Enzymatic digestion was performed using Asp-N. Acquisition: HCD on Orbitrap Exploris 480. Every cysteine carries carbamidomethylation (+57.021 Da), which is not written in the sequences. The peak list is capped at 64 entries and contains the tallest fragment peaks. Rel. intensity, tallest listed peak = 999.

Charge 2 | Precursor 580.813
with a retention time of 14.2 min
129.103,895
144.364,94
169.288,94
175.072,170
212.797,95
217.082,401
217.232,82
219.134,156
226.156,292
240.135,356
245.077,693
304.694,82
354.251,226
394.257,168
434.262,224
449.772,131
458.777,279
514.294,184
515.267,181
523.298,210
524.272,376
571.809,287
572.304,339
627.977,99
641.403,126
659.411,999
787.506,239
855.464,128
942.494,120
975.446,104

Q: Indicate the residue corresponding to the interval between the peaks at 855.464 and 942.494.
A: The gap comes to 87.030. The residue that fits is serine (S), residue mass 87.032.

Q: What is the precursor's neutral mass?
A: First m/z − 1.00728, then × 2: 1159.611 Da.

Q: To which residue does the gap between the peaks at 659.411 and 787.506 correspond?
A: Gap of 128.095 observed, consistent with residue mass 128.095 for lysine (K).

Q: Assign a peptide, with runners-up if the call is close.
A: DEEKPKKSSL
Posterior probability: 99%

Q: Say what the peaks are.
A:
175.072 → int. SS
217.082 → a2
219.134 → y2
226.156 → int. KP
245.077 → b2
354.251 → int. KPK
394.257 → y7^2
434.262 → y4
449.772 → y8-H2O^2
458.777 → y8^2
514.294 → y9-H2O^2
515.267 → b9^2
523.298 → y9^2
571.809 → p-H2O^2
572.304 → p-NH3^2
641.403 → y6-H2O
659.411 → y6
787.506 → y7
855.464 → b7
942.494 → b8

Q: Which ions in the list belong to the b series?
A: b2, b7, b8 and b9.

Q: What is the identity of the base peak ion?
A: The peak at m/z 659.411 is y6: the last 6 residues (PKKSSL), charge 1+.

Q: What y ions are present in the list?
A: y2, y4, y6, y7, y8 and y9.